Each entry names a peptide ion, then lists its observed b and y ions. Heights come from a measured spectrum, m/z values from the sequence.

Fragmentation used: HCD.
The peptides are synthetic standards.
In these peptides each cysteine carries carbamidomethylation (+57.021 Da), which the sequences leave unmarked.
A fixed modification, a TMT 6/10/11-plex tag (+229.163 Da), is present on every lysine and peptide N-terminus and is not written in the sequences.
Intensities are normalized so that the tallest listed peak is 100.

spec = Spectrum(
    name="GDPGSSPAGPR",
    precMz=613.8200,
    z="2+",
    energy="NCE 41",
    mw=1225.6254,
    msms=[(175.119,6,"y1"),(272.172,4,"y2"),(287.192,5,"b1"),(329.193,3,"y3"),(402.219,59,"b2"),(497.283,6,"y5"),(556.293,4,"b4"),(584.315,2,"y6"),(643.325,5,"b5"),(728.369,3,"y8"),(730.357,12,"b6"),(825.421,100,"y9"),(898.447,5,"b8"),(955.468,3,"b9")]
)

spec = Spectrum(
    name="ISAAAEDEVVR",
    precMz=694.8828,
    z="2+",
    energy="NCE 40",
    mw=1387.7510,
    msms=[(175.119,100,"y1"),(274.187,12,"y2"),(343.254,46,"b1"),(373.256,31,"y3"),(430.286,25,"b2"),(501.323,21,"b3"),(502.298,73,"y4"),(572.361,34,"b4"),(617.325,15,"y5"),(643.398,23,"b5"),(746.368,3,"y6"),(772.440,11,"b6"),(817.405,4,"y7"),(887.467,28,"b7"),(959.479,6,"y9"),(1016.510,18,"b8"),(1046.511,19,"y10"),(1115.578,3,"b9")]
)

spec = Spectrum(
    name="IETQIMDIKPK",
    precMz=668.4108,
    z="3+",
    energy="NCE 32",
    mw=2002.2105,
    msms=[(343.254,11,"b1"),(376.276,7,"y1"),(415.797,9,"y3^2"),(472.339,100,"y4^2"),(473.328,44,"y2"),(529.852,7,"y5^2"),(573.345,4,"b3"),(595.373,7,"y6^2"),(651.915,4,"y7^2"),(701.403,12,"b4"),(715.944,4,"y8^2"),(765.952,43,"b9^2"),(766.468,37,"y9^2"),(814.487,11,"b5"),(830.989,17,"y10^2"),(943.670,3,"y4"),(945.528,4,"b6"),(1058.697,4,"y5"),(1060.555,43,"b7"),(1173.639,4,"b8"),(1189.738,4,"y6"),(1302.822,1,"y7")]
)

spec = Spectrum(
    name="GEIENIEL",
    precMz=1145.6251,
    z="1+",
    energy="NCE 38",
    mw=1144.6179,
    msms=[(287.192,14,"b1"),(416.234,100,"b2"),(529.318,32,"b3"),(658.361,57,"b4"),(772.404,72,"b5"),(885.488,11,"b6"),(1014.531,7,"b7")]
)

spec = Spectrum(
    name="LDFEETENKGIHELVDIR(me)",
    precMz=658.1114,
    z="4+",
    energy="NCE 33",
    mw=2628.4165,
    msms=[(189.135,6,"y1"),(302.219,100,"y2"),(343.254,5,"b1"),(417.246,4,"y3"),(448.253,18,"y7^2"),(458.281,7,"b2"),(504.795,1,"y8^2"),(512.974,4,"y11^3"),(516.314,7,"y4"),(589.670,3,"y13^3"),(605.350,6,"b3"),(624.668,25,"b12^3"),(629.398,13,"y5"),(632.684,2,"y14^3"),(667.682,34,"b13^3"),(705.377,15,"b14^3"),(711.935,2,"y10^2"),(724.721,2,"y16^3"),(734.392,9,"b4"),(738.400,6,"b15^3"),(758.441,19,"y6"),(763.064,2,"y17^3"),(768.957,5,"y11^2"),(776.742,98,"b16^3"),(782.917,7,"b9^2"),(811.427,20,"b10^2"),(833.478,3,"y12^2"),(863.435,7,"b5"),(867.969,30,"b11^2"),(884.002,3,"y13^2"),(895.500,11,"y7"),(936.499,3,"b12^2"),(964.482,2,"b6"),(1065.605,2,"y9"),(1086.578,2,"y16^2"),(1093.525,2,"b7")]
)